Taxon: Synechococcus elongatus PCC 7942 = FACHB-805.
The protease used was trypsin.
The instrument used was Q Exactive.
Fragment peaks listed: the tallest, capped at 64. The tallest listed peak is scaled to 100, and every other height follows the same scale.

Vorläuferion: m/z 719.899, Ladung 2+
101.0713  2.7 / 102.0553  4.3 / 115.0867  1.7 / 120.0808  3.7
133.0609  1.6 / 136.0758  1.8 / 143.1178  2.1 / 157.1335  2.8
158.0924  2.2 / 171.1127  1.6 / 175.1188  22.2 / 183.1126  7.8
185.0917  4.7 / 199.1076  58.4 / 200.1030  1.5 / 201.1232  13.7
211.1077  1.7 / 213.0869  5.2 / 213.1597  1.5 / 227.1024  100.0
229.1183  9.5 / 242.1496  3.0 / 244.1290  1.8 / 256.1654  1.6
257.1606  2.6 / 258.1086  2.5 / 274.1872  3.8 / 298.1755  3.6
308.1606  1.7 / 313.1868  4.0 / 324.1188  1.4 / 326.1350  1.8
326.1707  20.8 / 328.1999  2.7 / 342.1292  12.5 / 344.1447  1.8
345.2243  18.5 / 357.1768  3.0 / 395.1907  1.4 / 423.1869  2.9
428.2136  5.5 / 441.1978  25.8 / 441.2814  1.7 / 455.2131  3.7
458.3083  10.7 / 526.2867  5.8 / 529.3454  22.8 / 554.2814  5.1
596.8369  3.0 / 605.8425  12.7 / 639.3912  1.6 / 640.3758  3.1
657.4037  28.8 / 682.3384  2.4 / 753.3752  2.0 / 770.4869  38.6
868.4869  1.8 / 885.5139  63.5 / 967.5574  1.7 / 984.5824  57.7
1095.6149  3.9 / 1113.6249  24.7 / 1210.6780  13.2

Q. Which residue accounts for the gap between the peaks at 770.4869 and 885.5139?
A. The match is aspartate (D): gap 115.0270, residue mass 115.0269.

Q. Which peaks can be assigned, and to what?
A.
175.12 → y1 +R
274.19 → y2 +V
345.22 → y3 +A
458.31 → y4 +I
529.35 → y5 +A
657.40 → y6 +Q
770.49 → y7 +L
885.51 → y8 +D
984.58 → y9 +V
1113.62 → y10 +E
1210.68 → y11 +P
605.84 → y11++
229.12 → b2 +LD
326.17 → b3 +P
455.21 → b4 +E
554.28 → b5 +V
158.09 → y1-NH3
257.16 → y2-NH3
328.20 → y3-NH3
441.28 → y4-NH3
640.38 → y6-NH3
868.49 → y8-NH3
967.56 → y9-NH3
1095.61 → y10-H2O
596.84 → y11-H2O++
211.11 → b2-H2O
308.16 → b3-H2O
201.12 → a2
298.18 → a3
526.29 → a5
143.12 → internal AV-CO
171.11 → internal AV
185.09 → internal DP-CO
199.11 → internal PE-CO
200.10 → internal QA
213.09 → internal DP
227.10 → internal PE
242.15 → internal LQ
256.17 → internal AIA
313.19 → internal LQA
324.12 → internal DPE-H2O
326.14 → internal EVD-H2O
342.13 → internal DPE
344.14 → internal EVD
357.18 → internal DLQ
428.21 → internal DLQA
441.20 → internal DPEV
682.34 → internal PEVDLQ
101.07 → Imm-Q
102.06 → Imm-E

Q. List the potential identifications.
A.
* LDPEVDLQAIAVR 99%

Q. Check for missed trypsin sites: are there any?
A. It has none.

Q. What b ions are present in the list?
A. b2, b3, b4 and b5.